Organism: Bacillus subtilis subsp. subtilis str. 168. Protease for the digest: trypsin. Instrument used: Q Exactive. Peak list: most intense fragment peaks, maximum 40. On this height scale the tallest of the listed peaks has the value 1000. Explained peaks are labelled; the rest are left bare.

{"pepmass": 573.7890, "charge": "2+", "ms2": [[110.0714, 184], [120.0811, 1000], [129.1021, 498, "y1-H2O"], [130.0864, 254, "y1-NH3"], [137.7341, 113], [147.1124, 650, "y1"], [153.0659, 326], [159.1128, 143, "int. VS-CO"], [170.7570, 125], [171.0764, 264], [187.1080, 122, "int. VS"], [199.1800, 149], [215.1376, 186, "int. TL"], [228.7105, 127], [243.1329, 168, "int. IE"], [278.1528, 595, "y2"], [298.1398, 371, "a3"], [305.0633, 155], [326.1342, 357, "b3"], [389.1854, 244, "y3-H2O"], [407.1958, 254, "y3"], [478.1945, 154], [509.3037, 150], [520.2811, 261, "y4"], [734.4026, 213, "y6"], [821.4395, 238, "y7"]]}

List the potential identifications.
[Gln->pyro-Glu]-QDVSTLIEMK [confident, 99%]

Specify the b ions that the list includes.
b3.

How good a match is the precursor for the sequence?
The error is -0.3 ppm, given a calculated m/z of 573.7892.